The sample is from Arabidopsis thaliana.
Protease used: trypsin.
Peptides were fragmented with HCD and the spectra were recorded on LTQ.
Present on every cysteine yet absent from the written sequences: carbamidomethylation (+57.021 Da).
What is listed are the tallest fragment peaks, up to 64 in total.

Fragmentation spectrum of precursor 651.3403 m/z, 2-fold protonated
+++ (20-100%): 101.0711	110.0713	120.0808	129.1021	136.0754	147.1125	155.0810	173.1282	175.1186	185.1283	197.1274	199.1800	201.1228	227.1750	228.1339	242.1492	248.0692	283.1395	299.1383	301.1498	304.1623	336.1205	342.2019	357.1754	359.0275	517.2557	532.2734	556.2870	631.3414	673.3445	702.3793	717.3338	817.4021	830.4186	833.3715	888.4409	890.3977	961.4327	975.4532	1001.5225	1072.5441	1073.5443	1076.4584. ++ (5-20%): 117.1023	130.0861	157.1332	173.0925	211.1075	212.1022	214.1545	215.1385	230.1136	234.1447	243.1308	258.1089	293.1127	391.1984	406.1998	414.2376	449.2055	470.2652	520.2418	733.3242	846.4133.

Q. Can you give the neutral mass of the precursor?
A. 1300.666 Da, which is the difference m/z − 1.00728 multiplied by 2.

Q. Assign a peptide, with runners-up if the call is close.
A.
- ATQLADAVVEER (secure)

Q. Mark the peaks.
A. 101.0711 [imm. Q] | 155.0810 [b2-H2O] | 173.0925 [b2] | 175.1186 [y1] | 258.1089 [ADA internal] | 283.1395 [b3-H2O] | 301.1498 [b3] | 304.1623 [y2] | 357.1754 [ADAV internal] | 414.2376 [b4] | 532.2734 [y4] | 556.2870 [y10-H2O++] | 631.3414 [y5] | 702.3793 [y6] | 817.4021 [y7] | 888.4409 [y8] | 1001.5225 [y9]
Probably mixed in: ILDAGCGVGGPMR/2 at m/z 651.82, with 227.1750 [b2] | 342.2019 [b3] | 517.2557 [y5] | 673.3445 [y7] | 833.3715 [y8] | 890.3977 [y9] | 961.4327 [y10] | 1076.4584 [y11]